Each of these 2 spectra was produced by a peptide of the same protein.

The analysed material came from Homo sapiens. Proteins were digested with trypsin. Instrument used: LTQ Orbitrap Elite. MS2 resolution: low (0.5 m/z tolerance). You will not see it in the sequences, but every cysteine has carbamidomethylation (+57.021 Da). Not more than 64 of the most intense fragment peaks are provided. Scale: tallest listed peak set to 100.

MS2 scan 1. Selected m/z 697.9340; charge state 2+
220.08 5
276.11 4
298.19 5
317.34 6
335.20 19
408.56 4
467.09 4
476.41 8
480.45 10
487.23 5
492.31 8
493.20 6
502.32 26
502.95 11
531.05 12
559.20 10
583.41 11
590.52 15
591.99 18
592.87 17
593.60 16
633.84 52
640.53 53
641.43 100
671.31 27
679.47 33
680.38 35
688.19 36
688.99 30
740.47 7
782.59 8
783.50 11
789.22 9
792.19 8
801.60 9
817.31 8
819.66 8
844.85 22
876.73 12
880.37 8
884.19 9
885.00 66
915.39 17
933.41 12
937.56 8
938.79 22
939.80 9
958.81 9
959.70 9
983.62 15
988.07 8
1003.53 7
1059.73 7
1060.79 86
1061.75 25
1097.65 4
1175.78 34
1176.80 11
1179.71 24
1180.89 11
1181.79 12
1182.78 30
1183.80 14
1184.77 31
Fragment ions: y4 = 480.45; y5 +I = 593.60; y7 +LL = 819.66; y8 +G = 876.73; y10 +PS = 1060.79; y10(2+) = 531.05; y11 +D = 1175.78; b2 +SK[+4.0251] = 220.08; b3 +D = 335.20; b9 = 915.39; y2-H2O = 276.11; y7-H2O = 801.60; b3-H2O = 317.34; b5-NH3 = 502.32; b6-NH3 = 559.20; b7-H2O = 671.31; y10 isotope = 1061.75; y11 isotope = 1176.80
Proposed peptide: SK[+4.0251]DPSGLLISVIR[+6.0201] - 99%

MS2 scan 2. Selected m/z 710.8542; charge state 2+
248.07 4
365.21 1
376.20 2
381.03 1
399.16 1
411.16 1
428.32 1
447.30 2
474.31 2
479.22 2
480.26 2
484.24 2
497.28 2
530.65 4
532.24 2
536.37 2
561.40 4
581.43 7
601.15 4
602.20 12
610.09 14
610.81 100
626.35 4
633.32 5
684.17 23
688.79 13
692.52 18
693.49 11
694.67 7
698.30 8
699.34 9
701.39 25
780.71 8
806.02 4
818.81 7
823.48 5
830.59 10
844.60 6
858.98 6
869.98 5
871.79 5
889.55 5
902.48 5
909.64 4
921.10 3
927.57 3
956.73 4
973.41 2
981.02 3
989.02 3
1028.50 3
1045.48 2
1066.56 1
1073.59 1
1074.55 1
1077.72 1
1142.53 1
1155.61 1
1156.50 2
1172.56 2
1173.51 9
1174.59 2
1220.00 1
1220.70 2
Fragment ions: y2 +PK[+4.0251] = 248.07; y3 +Q = 376.20; y6 +NMA = 692.52; y7 +M = 823.48; y10(2+) +PNW = 610.81; b10 = 1173.51; y5-NH3 = 561.40; b5-NH3 = 581.43; b9-NH3 = 1028.50; b10 isotope = 1174.59
Proposed peptide: SLPNWMNMAQPK[+4.0251] - 99%

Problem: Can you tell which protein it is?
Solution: Exocyst complex component 4 (EXOC4, Q96A65).

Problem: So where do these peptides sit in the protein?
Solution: SKDPSGLLISVIR (17-29), SLPNWMNMAQPK (651-662).

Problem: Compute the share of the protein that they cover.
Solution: Residue count: 25 covered of 974 total (3%).